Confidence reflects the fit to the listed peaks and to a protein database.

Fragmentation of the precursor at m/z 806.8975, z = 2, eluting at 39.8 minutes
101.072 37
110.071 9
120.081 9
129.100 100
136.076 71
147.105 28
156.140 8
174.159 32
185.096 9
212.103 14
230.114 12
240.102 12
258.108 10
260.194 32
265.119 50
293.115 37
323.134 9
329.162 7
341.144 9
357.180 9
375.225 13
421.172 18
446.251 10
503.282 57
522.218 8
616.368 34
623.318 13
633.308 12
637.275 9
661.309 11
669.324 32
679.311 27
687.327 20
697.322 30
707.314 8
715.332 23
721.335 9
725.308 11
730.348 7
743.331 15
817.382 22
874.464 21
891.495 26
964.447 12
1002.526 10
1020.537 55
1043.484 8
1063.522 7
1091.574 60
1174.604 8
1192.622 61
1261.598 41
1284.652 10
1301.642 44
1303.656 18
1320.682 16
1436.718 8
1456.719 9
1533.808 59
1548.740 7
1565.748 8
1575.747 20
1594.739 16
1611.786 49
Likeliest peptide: YEQTAEQFLGADIK (confidence 99%)
PTMs: none; Chemical formula: C72H109N17O25; Error: +1.5 ppm; Explained intensity: 47%; Cleavages seen: 9 of 13; Observed mass: 1611.780 Da; Stretches of unproven order: Y1-E2, Q7-F8, G10-A11, I13-K14
Fragment matches: y2 at 260.194, y3 at 375.225, y5 at 503.282, y6 at 616.368, y8 at 891.495, y8^2 at 446.251, y9 at 1020.537, y10 at 1091.574, y11 at 1192.622, y12 at 1320.682, b2 at 293.115, b3 at 421.172, b4 at 522.218, y8-17 at 874.464, y9-18 at 1002.526, y11-18 at 1174.604, y12-17 at 1303.656, a2 at 265.119, int QT-18 at 212.103, int QT at 230.114, int EQ at 258.108, int LGAD at 357.180, immonium Q at 101.072, immonium F at 120.081, immonium Y at 136.076

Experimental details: The protease here was trypsin.